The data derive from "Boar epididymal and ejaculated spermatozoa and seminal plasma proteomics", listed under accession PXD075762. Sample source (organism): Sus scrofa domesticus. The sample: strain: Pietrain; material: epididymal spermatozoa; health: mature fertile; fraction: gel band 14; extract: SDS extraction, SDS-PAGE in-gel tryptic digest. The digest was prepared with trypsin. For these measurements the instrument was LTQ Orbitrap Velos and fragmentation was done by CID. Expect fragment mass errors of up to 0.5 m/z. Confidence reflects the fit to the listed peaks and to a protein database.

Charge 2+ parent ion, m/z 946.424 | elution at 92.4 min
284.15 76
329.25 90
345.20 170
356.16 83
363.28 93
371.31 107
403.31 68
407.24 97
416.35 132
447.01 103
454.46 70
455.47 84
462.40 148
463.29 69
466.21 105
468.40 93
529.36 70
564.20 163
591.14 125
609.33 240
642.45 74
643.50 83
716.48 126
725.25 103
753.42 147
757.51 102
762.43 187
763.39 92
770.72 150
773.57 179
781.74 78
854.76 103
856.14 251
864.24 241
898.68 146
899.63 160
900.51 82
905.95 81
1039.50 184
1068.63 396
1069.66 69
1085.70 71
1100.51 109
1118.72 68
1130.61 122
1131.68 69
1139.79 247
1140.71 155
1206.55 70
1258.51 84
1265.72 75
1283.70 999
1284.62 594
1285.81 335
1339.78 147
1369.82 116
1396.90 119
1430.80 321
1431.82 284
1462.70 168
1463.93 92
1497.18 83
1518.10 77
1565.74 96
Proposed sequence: DSC[Carbamidomethyl]VFPFNYKGFTYF - firm
Calculated mass: 1890.8287 Da | Intensity explained: 40% | Cleavages seen: 8 of 14 | From protein: Epididymal sperm-binding protein 1 (ELSPBP1, Q7YR83) | Protein positions: 27-41
Assignments: 329.25 y2, 345.20 b3-H2O, 363.28 b3, 454.46 y7-H2O²⁺, 609.33 b5, 642.45 y10²⁺, 762.43 y6, 763.39 y6 13C, 1039.50 y8, 1130.61 b9, 1131.68 b9 13C, 1258.51 b10, 1265.72 y10-H2O, 1283.70 y10, 1284.62 y10 13C, 1430.80 y11, 1431.82 y11 13C, 1462.70 b12